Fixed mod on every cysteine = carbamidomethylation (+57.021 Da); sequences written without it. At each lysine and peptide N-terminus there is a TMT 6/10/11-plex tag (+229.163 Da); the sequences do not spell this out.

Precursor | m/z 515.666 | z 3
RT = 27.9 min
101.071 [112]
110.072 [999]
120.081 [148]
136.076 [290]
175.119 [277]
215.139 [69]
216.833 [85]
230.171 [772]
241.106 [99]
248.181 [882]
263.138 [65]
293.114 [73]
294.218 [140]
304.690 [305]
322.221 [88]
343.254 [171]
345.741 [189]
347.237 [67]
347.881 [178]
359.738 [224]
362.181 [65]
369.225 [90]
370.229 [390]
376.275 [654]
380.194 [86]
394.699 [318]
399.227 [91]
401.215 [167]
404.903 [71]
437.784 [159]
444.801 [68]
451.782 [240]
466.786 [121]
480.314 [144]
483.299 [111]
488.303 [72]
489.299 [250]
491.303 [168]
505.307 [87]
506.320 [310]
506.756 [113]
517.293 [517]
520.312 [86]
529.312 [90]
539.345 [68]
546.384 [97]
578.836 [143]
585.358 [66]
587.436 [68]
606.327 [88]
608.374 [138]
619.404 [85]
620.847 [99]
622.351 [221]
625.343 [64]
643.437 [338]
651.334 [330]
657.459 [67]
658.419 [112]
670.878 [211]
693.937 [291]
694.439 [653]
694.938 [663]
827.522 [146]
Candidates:
- KMPSPGLK	99%
Modifications: only the fixed ones; Monoisotopic mass: 1543.9729 Da; Intensity explained: 23%; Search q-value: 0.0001; From protein: WD repeat-containing protein 43 (Wdr43, G3V920); Protein's organism: Rattus norvegicus; Neutral mass: 1543.976 Da
Annotated peaks: 230.17: intact tag, 294.22: b1++, 322.22: y4++, 359.74: b2++, 376.28: y1, 451.78: b4++, 491.30: b5-H2O++, 520.31: b6-NH3++, 546.38: y3, 585.36: b7++, 587.44: b1, 643.44: y4, 827.52: y6

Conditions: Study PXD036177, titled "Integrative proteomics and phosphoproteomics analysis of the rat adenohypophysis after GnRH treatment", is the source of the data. Sample origin: Rattus norvegicus. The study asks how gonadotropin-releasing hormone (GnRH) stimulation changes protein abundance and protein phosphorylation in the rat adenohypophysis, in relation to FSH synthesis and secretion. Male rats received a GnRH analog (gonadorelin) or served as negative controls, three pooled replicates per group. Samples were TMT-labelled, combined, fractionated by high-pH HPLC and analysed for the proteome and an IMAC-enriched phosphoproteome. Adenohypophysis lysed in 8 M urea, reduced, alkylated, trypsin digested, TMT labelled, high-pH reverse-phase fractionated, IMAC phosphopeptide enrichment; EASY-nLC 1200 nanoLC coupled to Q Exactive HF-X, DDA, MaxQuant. Experimental condition: material: adenohypophysis; multiplexed conditions: negative control and GnRH (gonadorelin) treated. Cleavage enzyme: trypsin. Which fragmentation method? HCD.